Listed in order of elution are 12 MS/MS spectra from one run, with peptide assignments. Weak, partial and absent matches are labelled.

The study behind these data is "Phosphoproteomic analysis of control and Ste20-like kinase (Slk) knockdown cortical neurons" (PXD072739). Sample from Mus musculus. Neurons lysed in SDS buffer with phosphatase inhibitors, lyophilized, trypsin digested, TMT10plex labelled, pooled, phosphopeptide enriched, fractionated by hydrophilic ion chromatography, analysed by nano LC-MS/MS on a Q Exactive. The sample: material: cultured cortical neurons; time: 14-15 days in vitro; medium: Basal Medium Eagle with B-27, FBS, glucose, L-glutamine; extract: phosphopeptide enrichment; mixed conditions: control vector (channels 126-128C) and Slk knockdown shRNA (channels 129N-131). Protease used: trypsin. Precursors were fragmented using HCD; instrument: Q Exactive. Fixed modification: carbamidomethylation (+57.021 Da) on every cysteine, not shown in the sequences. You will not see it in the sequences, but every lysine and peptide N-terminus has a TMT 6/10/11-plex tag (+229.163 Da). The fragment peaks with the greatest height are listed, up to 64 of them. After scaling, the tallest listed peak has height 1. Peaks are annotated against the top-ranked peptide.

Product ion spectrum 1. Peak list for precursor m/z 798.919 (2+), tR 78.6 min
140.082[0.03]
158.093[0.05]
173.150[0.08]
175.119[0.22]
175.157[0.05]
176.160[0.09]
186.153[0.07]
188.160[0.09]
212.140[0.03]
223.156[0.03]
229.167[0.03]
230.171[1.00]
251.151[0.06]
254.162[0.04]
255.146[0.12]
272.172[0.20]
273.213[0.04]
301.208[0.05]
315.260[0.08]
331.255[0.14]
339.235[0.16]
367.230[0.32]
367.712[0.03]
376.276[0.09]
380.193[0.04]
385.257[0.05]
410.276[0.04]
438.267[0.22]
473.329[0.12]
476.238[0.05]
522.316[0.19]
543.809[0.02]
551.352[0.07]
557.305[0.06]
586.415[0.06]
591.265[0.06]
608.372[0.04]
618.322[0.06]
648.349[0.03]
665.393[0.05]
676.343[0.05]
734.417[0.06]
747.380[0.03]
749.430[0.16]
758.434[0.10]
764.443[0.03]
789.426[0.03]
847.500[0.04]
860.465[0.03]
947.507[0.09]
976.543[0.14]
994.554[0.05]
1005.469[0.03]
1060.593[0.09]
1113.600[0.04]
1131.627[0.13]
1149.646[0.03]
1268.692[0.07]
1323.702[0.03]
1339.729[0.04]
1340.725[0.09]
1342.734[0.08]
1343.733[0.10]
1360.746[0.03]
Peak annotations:
mz,ion
175.119,y1 +R
272.172,y2 +P
385.257,y3 +L
522.316,y4 +H
764.443,y6 +LE
367.230,b1 +H
438.267,b2 +A
551.352,b3 +L
608.372,b4 +G
665.393,b5 +G
158.093,y1-NH3
254.162,y2-H2O
255.146,y2-NH3
947.507,y9-H3PO4
1060.593,y10-H3PO4
1131.627,y11-H3PO4
734.417,b6-H3PO4
367.712,b6-H3PO4^2+
847.500,b7-H3PO4
976.543,b8-H3PO4
1113.600,b9-H3PO4
557.305,b9-H3PO4^2+
339.235,a1
410.276,a2
749.430,parent-H3PO4^2+
223.156,internal-HL-CO
251.151,internal-HL
380.193,internal-LEH
230.171,whole tag
Hits:
  HALGGS[Phospho]LEHLPR as its M+1 isotope (99%)
Share of listed intensity explained: 65% | Stretches of unproven order: L7-E8

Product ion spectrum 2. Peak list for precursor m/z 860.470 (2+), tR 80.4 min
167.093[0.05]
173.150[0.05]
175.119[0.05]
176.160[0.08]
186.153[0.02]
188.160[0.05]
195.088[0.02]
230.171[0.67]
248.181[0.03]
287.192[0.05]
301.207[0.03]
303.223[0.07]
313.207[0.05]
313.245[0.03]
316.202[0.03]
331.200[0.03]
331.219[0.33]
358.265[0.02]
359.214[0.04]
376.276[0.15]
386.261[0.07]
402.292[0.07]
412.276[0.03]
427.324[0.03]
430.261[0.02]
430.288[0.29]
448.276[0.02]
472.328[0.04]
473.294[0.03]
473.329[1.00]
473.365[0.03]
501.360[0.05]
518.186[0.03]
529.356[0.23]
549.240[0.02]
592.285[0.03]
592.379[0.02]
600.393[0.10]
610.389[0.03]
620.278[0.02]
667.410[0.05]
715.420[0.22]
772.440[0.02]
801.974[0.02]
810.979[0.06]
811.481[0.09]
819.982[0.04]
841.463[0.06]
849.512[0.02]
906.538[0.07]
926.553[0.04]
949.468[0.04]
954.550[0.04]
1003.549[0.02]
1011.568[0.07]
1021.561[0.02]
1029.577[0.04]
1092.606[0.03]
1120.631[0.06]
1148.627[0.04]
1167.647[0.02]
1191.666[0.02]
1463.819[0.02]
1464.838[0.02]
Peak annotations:
mz,ion
376.276,y1 +K
473.329,y2 +P
610.389,y3 +H
667.410,y4 +G
331.219,b1 +T
430.288,b2 +V
529.356,b3 +V
600.393,b4 +A
715.420,b5 +D
772.440,b6 +G
358.265,y1-H2O
592.379,y3-H2O
849.512,y6-H3PO4
906.538,y7-H3PO4
1021.561,y8-H3PO4
1092.606,y9-H3PO4
1191.666,y10-H3PO4
412.276,b2-H2O
841.463,b7-H3PO4
954.550,b8-H3PO4
1011.568,b9-H3PO4
1148.627,b10-H3PO4
303.223,a1
402.292,a2
501.360,a3
810.979,parent-H3PO4^2+
167.093,internal-GH-CO
195.088,internal-GH
230.171,whole tag
811.481,parent-H3PO4^2+ M+1
Hits:
  TVVADGS[Phospho]LGHPK as its M+1 isotope (99%)
Share of listed intensity explained: 77% | Stretches of unproven order: S7-L8

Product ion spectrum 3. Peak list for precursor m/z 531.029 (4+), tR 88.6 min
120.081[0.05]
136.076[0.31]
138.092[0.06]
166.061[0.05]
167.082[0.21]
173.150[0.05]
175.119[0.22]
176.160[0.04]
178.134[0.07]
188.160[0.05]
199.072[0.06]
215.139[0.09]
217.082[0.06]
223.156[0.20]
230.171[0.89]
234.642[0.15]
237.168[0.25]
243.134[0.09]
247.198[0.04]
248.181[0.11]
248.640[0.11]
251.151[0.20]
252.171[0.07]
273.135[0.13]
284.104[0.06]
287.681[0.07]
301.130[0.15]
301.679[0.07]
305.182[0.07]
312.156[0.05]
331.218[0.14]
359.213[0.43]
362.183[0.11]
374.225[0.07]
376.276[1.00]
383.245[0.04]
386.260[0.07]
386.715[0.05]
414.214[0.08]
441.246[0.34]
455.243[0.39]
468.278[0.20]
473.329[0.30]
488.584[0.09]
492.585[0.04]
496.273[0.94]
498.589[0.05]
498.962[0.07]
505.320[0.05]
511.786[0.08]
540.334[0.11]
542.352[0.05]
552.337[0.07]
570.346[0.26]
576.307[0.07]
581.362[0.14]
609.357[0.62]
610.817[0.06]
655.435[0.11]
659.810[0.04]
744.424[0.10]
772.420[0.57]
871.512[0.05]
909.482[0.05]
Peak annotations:
mz,ion
376.276,y1 +K
473.329,y2 +P
237.168,y2^2+
359.213,b1 +E
496.273,b2 +H
248.640,b2^2+
609.357,b3 +L
305.182,b3^2+
772.420,b4 +Y
386.715,b4^2+
909.482,b5 +H
455.243,b5^2+
511.786,b6^2+ +L
576.307,b7^2+ +E
542.352,y3-H3PO4
312.156,y3-NH3^2+
655.435,y4-H3PO4
871.512,y6-H3PO4
610.817,b8-H2O^2+
331.218,a1
468.278,a2
581.362,a3
744.424,a4
199.072,internal-ES-H2O
215.139,internal-LE-CO
217.082,internal-ES
223.156,internal-HL-CO
243.134,internal-LE
251.151,internal-HL
273.135,internal-YH-CO
301.130,internal-YH
414.214,internal-HLY
136.076,immonium Y
230.171,whole tag
Hits:
  EHLYHLESELS[Phospho]PK as its M+1 isotope (80%)
  EHLYHLES[Phospho]ELSPK as its M+1 isotope (15%)
The doubt is over which residue is modified.

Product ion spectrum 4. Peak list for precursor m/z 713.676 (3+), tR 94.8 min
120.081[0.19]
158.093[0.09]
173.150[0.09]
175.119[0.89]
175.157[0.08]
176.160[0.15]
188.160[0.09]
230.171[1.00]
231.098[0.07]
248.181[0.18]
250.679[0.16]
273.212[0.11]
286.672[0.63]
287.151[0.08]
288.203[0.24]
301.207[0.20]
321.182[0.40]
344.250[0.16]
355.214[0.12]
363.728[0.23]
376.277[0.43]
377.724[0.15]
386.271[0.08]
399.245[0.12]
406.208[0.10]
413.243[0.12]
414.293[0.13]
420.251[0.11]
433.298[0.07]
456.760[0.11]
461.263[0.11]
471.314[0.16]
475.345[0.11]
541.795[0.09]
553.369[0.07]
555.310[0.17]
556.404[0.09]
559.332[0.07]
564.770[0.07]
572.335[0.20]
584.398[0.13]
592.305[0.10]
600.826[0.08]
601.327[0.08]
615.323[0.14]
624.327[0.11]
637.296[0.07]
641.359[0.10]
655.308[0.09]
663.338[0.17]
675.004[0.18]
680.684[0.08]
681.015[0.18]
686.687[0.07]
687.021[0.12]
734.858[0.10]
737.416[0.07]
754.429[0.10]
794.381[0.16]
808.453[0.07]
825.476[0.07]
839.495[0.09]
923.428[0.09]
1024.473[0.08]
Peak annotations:
mz,ion
175.119,y1 +R
406.208,y6^2+
564.770,y9^2+ +STE
386.271,b1 +R
572.335,b3 +AD
286.672,b3^2+
158.093,y1-NH3
461.263,y3-NH3
592.305,y4-NH3
663.338,y5-NH3
794.381,y6-NH3
923.428,y7-NH3
1024.473,y8-NH3
734.858,y13-H3PO4^2+
555.310,b3-NH3
641.359,b4-H3PO4
321.182,b4-H3PO4^2+
377.724,b5-H3PO4^2+
825.476,b6-H3PO4
413.243,b6-H3PO4^2+
456.760,b7-H3PO4^2+
615.323,b10-H3PO4^2+
655.308,b10-H2O^2+
680.684,parent-H3PO4^3+
231.098,internal-TE
120.081,immonium F
230.171,whole tag
681.015,parent-H3PO4^3+ M+1
Hits:
  RADS[Phospho]LASSTEMAMFRR as its M+1 isotope (85%)
Share of listed intensity explained: 56% | Stretches of unproven order: A2-D3, S4-S7, S8-E10, M11-R15

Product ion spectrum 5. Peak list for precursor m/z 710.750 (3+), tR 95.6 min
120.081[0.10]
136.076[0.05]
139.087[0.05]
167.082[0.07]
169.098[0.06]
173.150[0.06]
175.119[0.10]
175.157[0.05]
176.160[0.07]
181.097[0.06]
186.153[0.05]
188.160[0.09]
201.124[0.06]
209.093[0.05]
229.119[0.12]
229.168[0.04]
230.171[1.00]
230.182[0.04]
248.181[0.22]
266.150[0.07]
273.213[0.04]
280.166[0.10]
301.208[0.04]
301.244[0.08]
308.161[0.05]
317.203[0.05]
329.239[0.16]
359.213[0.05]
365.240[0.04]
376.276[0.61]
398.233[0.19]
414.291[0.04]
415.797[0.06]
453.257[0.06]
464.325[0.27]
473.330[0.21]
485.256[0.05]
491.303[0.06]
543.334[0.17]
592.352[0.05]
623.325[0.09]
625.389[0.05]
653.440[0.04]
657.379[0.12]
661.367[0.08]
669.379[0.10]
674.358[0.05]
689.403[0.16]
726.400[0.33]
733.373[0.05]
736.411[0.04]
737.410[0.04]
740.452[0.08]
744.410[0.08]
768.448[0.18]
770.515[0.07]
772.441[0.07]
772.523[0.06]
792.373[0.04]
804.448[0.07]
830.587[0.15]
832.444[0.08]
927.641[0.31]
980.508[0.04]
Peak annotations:
mz,ion
376.276,y1 +K
830.587,y3 +PK
415.797,y3^2+
927.641,y4 +P
464.325,y4^2+
653.440,y8^2+
329.239,b1 +V
543.334,b3 +VD
657.379,b4 +N
726.400,b5-H3PO4
301.244,a1
266.150,internal-PPA
230.171,whole tag
Hits:
  VVDNS[Phospho]PPALPPKK as its M+1 isotope (99%)
Share of listed intensity explained: 47% | Stretches of unproven order: V2-D3, P6-L9, P11-K12

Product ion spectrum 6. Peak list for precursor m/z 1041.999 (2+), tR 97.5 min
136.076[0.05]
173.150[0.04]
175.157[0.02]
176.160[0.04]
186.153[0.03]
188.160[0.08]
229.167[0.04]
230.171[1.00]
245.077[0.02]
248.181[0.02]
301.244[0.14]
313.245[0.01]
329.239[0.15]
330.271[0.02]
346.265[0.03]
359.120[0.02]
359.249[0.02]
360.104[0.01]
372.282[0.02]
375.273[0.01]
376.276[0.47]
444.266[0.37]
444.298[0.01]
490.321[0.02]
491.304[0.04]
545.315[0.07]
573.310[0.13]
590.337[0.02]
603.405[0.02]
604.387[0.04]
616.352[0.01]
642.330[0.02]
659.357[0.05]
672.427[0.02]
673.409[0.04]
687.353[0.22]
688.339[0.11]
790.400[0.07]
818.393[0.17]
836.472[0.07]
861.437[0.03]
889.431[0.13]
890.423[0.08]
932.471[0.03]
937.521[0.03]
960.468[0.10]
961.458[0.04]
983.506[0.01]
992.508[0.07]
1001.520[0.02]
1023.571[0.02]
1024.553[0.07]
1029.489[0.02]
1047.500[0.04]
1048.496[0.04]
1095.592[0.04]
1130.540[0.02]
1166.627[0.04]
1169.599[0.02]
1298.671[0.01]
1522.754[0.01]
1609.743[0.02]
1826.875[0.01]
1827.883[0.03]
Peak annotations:
mz,ion
376.276,y1 +K
491.304,y2 +N[Deamidated]
604.387,y3 +L
329.239,b1 +V
444.266,b2 +D
573.310,b3 +E
687.353,b4 +N
818.393,b5 +M
889.431,b6 +A
960.468,b7 +A
1047.500,b8 +S
359.249,y1-NH3
673.409,y4-H2O
836.472,y5-H2O
937.521,y6-H3PO4
1024.553,y7-H3PO4
1095.592,y8-H3PO4
1166.627,y9-H3PO4
1029.489,b8-H2O
1130.540,b9-H3PO4
301.244,a1
545.315,a3
659.357,a4
790.400,a5
861.437,a6
932.471,a7
992.508,parent-H3PO4^2+
245.077,internal-DE
359.120,internal-DEN
136.076,immonium Y
230.171,whole tag
1048.496,b8 M+1
Hits:
  VDENMAAST[Phospho]YSLN[Deamidated]K as its M+1 isotope (90%)
Share of listed intensity explained: 81% | Stretches of unproven order: T9-S11

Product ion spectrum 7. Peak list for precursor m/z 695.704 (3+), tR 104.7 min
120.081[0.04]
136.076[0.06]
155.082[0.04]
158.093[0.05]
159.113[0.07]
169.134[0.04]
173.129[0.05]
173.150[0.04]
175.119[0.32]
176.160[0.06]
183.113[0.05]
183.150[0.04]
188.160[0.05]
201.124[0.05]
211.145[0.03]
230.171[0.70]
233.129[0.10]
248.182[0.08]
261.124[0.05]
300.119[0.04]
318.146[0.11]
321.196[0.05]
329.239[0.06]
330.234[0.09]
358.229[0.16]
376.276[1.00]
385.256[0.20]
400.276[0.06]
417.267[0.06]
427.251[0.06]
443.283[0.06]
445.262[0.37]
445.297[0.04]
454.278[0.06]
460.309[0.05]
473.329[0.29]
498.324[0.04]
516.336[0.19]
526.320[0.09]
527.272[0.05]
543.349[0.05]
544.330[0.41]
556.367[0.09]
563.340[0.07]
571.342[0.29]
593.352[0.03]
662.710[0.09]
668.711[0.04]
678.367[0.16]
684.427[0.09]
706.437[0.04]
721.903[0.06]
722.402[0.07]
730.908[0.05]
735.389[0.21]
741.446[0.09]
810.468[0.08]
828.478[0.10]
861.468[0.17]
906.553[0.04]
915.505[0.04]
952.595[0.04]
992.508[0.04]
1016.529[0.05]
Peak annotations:
mz,ion
175.119,y1 +R
385.256,y3 +PL
358.229,b1 +Q
445.262,b2 +S
544.330,b3 +V
861.468,b6 +PYG
992.508,b7 +M
158.093,y1-NH3
454.278,y4-H3PO4
721.903,y13-H3PO4^2+
427.251,b2-H2O
526.320,b3-H2O
330.234,a1
417.267,a2
516.336,a3
662.710,parent-H3PO4^3+
318.146,internal-PYG
136.076,immonium Y
230.171,whole tag
722.402,y13-H3PO4^2+ M+1
Hits:
  QSVPYGMATVIRS[Phospho]PLR as its M+1 isotope (90%)
Share of listed intensity explained: 45% | Stretches of unproven order: P4-G6, A8-S13, P14-L15

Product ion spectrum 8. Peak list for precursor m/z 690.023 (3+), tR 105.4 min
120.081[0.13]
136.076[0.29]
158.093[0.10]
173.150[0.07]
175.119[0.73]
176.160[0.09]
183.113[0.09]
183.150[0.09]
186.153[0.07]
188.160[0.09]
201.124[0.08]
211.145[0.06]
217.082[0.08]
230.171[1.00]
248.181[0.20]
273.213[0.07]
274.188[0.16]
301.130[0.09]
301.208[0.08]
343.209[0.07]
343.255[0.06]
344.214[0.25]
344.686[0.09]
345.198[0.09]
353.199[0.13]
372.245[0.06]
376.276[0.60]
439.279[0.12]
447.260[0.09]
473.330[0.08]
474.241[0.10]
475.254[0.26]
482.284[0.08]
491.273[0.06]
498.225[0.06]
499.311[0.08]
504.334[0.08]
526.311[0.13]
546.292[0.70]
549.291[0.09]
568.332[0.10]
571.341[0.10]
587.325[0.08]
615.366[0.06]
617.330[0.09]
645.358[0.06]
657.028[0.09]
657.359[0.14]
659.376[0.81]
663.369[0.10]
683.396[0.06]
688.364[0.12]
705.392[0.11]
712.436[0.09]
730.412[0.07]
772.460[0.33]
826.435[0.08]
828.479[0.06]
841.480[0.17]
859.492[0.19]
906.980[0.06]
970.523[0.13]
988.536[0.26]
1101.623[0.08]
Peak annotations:
mz,ion
175.119,y1 +R
499.311,y4 +PAR
344.214,b1 +N
475.254,b2 +M
546.292,b3 +A
659.376,b4 +L
772.460,b5 +L
859.492,b6 +S
158.093,y1-NH3
482.284,y4-NH3
568.332,y5-H3PO4
705.392,y6-H3PO4
353.199,y6-H3PO4^2+
491.273,y8-H3PO4^2+
841.480,b6-H2O
970.523,b7-NH3
447.260,a2
183.113,internal-LS-H2O
201.124,internal-LS
301.130,internal-YH
136.076,immonium Y
230.171,whole tag
Hits:
  NMALLSQLYHS[Phospho]PARR as its M+2 isotope (85%)
Share of listed intensity explained: 57% | Stretches of unproven order: Q7-S11, P12-R14

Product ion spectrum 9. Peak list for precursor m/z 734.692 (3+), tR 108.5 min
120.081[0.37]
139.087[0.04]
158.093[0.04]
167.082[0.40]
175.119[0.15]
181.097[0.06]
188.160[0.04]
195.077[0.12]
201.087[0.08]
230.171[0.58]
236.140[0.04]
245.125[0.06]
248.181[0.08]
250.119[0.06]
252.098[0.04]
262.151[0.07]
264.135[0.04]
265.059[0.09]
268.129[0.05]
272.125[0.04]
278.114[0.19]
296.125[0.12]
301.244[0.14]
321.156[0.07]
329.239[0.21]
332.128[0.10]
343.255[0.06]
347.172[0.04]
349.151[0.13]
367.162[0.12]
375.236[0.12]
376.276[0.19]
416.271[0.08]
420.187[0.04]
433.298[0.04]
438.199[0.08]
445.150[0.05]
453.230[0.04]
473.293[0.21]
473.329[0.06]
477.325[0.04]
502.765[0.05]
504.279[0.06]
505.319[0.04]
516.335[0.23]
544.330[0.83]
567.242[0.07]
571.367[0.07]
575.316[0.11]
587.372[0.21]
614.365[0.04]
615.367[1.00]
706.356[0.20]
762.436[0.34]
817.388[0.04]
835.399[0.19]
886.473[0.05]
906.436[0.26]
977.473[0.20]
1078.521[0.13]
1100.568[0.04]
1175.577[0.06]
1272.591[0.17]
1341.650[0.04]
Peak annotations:
mz,ion
175.119,y1 +R
262.151,y2 +S
375.236,y3 +I
504.279,y4 +E
575.316,y5 +A
706.356,y6 +M
835.399,y7 +E
906.436,y8 +A
977.473,y9 +A
1078.521,y10 +T
1175.577,y11 +P
329.239,b1 +V
416.271,b2 +S
473.293,b3 +G
544.330,b4 +A
615.367,b5 +A
762.436,b6 +F
158.093,y1-NH3
245.125,y2-NH3
817.388,y7-H2O
1341.650,y13-H3PO4
301.244,a1
516.335,a4
587.372,a5
201.087,internal-AE
265.059,internal-PS[Phospho]
272.125,internal-AAE
332.128,internal-AEM
347.172,internal-GAAF
120.081,immonium F
230.171,whole tag
Hits:
  VSGAAFPS[Phospho]PTAAEMAEISR as its M+1 isotope (99%)
Share of listed intensity explained: 70% | Stretches of unproven order: P7-S8

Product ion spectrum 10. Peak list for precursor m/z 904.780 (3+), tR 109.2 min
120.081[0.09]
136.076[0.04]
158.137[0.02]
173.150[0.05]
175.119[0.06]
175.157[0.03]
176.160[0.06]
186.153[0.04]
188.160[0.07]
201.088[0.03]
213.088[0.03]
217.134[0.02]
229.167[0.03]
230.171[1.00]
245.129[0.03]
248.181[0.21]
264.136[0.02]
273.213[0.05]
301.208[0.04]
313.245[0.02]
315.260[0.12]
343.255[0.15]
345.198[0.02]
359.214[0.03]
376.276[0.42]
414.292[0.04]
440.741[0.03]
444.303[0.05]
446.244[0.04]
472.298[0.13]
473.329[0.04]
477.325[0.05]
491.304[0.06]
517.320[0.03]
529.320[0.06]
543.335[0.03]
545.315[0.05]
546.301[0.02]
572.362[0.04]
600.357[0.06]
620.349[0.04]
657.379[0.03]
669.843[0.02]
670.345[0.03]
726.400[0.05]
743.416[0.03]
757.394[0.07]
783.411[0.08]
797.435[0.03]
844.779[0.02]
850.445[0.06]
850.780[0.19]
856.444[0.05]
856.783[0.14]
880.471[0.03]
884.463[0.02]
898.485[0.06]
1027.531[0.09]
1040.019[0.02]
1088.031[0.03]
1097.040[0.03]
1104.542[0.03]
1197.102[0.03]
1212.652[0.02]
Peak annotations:
mz,ion
376.276,y1 +K
491.304,y2 +D
620.349,y3 +E
783.411,y4 +Y
1027.531,y6 +PF
343.255,b1 +L
472.298,b2 +E
529.320,b3 +G
600.357,b4 +A
657.379,b5 +G
726.400,b6-H3PO4
797.435,b7-H3PO4
898.485,b8-H3PO4
315.260,a1
444.303,a2
572.362,a4
120.081,immonium F
136.076,immonium Y
230.171,whole tag
Hits:
  LEGAGS[Phospho]ATIAEVEM[Oxidation]PFYEDK as its M+1 isotope (70%)
  LEGAGSAT[Phospho]IAEVEM[Oxidation]PFYEDK as its M+1 isotope (20%)
The doubt is over which residue is modified.

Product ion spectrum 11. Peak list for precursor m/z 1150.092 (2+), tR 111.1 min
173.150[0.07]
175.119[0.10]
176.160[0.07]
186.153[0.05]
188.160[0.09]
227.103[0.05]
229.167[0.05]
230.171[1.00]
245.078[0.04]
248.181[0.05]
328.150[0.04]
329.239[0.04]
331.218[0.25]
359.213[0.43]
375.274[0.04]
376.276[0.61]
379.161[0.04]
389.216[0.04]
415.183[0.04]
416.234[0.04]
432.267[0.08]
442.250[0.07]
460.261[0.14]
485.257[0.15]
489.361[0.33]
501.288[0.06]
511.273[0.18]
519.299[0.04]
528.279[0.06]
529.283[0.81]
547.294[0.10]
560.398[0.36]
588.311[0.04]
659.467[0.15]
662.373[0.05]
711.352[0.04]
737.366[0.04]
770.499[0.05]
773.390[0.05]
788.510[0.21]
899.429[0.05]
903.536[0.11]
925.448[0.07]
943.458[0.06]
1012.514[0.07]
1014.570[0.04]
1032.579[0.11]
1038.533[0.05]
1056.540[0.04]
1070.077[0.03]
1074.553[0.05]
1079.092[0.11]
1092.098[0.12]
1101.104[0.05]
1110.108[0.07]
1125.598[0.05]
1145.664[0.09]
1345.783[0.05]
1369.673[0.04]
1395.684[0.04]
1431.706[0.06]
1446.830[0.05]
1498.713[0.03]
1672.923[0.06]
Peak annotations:
mz,ion
376.276,y1 +K
489.361,y2 +L
560.398,y3 +A
659.467,y4 +V
788.510,y5 +E
903.536,y6 +D
1032.579,y7 +Q[Deamidated]
1145.664,y8 +I
359.213,b1 +E
460.261,b2 +T
547.294,b3 +S
773.390,b5 +PE
770.499,y5-H2O
1014.570,y7-H2O
442.250,b2-H2O
529.283,b3-H2O
943.458,b7-H3PO4
1056.540,b8-H3PO4
331.218,a1
432.267,a2
519.299,a3
1101.104,parent-H3PO4^2+
227.103,internal-PE
245.078,internal-Q[Deamidated]D
328.150,internal-PET
415.183,internal-TSPE
230.171,whole tag
Hits:
  ETSPETS[Phospho]LIQ[Deamidated]DEVALK (90%)
Share of listed intensity explained: 70% | Stretches of unproven order: P4-E5, T6-L8

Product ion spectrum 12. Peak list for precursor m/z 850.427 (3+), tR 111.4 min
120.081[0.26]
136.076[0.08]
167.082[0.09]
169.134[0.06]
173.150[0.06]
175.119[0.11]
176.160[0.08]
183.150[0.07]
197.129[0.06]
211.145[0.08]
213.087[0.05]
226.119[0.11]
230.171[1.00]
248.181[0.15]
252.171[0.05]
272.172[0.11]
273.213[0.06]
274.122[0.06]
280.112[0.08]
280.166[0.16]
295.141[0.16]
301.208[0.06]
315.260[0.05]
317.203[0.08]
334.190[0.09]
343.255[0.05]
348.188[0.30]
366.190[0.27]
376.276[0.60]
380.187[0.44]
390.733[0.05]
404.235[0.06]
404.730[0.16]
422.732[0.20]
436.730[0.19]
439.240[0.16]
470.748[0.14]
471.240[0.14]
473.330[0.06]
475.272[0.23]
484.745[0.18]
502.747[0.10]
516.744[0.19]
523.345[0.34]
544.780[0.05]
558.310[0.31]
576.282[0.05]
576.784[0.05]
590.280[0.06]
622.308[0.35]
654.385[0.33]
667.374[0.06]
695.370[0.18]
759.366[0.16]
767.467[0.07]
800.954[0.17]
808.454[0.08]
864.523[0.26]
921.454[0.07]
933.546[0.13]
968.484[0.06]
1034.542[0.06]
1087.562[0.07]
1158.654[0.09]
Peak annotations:
mz,ion
376.276,y1 +K
523.345,y2 +F
654.385,y3 +M
767.467,y4 +L
864.523,y5 +P
317.203,b1 +S
404.235,b2 +S
475.272,b3 +A
622.308,b4 +M[Oxidation]
759.366,b5 +H
380.187,b5^2+
436.730,b6^2+ +L
516.744,b7^2+ +C
590.280,b8^2+ +F
933.546,y6-H3PO4
1158.654,y8-H3PO4
558.310,b4-CH4SO
695.370,b5-CH4SO
808.454,b6-CH4SO
968.484,b7-CH4SO
120.081,immonium F
230.171,whole tag
Hits:
  SSAM[Oxidation]HLCFLPQS[Phospho]PLMFK as its M+1 isotope (99%)
Share of listed intensity explained: 56% | Stretches of unproven order: L9-S12